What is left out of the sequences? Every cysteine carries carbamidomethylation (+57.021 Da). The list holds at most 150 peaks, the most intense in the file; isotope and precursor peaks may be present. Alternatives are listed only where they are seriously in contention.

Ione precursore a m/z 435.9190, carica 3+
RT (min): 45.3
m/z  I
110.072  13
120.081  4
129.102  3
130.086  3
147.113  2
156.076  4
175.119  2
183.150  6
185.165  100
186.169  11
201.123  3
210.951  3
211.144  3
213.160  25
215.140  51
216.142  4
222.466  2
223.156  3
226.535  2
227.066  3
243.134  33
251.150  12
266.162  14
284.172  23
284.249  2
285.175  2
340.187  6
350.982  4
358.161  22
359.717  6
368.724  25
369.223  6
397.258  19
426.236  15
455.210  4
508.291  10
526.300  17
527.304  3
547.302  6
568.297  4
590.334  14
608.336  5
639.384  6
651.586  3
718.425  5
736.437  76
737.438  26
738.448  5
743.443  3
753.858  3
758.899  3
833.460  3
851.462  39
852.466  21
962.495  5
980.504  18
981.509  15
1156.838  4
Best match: LVLEDPLELHK
Confidence in the match: 99%
Modifications: none | Formula: C60H100N14O18 | Mass error: +0.9 ppm | Intensity explained: 91% | Protein's organism: Homo sapiens | Residues whose order the peaks leave open: L1-V2
Fragment matches: {"147.113": "y1", "284.172": "y2", "397.258": "y3", "526.300": "y4", "639.384": "y5", "736.437": "y6", "368.724": "y6(2+)", "851.462": "y7", "426.236": "y7(2+)", "980.504": "y8", "547.302": "y9(2+)", "213.160": "b2", "129.102": "y1-H2O", "130.086": "y1-NH3", "266.162": "y2-H2O", "508.291": "y4-H2O", "718.425": "y6-H2O", "359.717": "y6-H2O(2+)", "833.460": "y7-H2O", "962.495": "y8-H2O", "185.165": "a2", "183.150": "PL-CO internal", "211.144": "PL internal", "215.140": "LE-CO internal", "223.156": "LH-CO internal", "243.134": "LE internal", "251.150": "LH internal", "340.187": "PLE internal", "358.161": "LED internal", "590.334": "PLELH internal", "110.072": "immonium H", "186.169": "a2 iso1", "216.142": "LE-CO internal iso1", "285.175": "y2 iso1", "369.223": "y6(2+) iso1", "527.304": "y4 iso1", "737.438": "y6 iso1", "852.466": "y7 iso1", "981.509": "y8 iso1"}

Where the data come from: Sample organism: Homo sapiens. The spectra were recorded with HCD fragmentation.